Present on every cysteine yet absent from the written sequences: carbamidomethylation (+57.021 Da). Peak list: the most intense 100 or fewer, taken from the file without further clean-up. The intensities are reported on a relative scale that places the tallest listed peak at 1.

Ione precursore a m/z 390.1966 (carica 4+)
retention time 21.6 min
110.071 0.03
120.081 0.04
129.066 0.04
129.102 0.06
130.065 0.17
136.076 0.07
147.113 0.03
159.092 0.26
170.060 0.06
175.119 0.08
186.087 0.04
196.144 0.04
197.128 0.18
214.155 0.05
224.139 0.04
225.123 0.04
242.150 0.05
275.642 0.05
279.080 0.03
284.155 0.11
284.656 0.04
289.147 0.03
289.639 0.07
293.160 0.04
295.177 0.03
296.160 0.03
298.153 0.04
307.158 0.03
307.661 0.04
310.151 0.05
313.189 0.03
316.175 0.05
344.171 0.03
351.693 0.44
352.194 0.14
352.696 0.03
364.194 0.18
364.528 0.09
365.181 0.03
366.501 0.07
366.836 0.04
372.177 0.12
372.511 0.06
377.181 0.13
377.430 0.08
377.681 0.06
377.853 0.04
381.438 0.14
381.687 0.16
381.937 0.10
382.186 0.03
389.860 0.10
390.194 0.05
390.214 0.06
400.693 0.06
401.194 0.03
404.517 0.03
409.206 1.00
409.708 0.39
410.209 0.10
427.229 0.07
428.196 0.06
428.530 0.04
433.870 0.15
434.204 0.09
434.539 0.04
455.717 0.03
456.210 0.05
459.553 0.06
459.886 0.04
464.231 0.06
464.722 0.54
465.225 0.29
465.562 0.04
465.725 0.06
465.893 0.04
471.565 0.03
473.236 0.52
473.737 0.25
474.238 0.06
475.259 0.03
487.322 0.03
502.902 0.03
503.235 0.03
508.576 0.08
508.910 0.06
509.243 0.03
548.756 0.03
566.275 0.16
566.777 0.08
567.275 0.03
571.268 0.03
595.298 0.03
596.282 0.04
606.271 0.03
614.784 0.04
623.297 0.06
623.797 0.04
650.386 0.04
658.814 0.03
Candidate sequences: {"QLANWQDAHYRR": "99%"}
Mods: none; Formula: C68H100N24O19; Share of listed intensity explained: 59%; Neutral mass: 1556.757 Da; Residues the ladder does not order: Q1-L2, H9-R11
Annotation:
  110.071 Imm-H
  136.076 Imm-Y
  159.092 Imm-W
  175.119 y1
  186.087 AN internal
  214.155 a2
  224.139 b2-H2O
  225.123 b2-NH3
  242.150 b2
  295.177 b3-H2O
  296.160 b3-NH3
  307.661 y4-NH3 2+
  313.189 b3
  316.175 y4 2+
  351.693 y5 2+
  352.194 y5 2+ isotope
  352.696 y5 2+ 2nd isotope
  377.853 y8 3+
  400.693 y6-NH3 2+
  401.194 y6-NH3 2+ isotope
  409.206 y6 2+
  409.708 y6 2+ isotope
  410.209 y6 2+ 2nd isotope
  427.229 b4
  464.231 y7-H2O 2+
  464.722 y7-NH3 2+
  465.225 y7-NH3 2+ isotope
  465.725 y7-NH3 2+ 2nd isotope
  473.236 y7 2+
  473.737 y7 2+ isotope
  474.238 y7 2+ 2nd isotope
  566.275 y8 2+
  566.777 y8 2+ isotope
  567.275 y8 2+ 2nd isotope
  595.298 b5-H2O
  596.282 b5-NH3
  614.784 y9-NH3 2+
  623.297 y9 2+
  623.797 y9 2+ isotope
  658.814 y10 2+

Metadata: Conditions of this sample: run type: standard. Note that fragmentation was by HCD. The sample consists of synthetic peptides.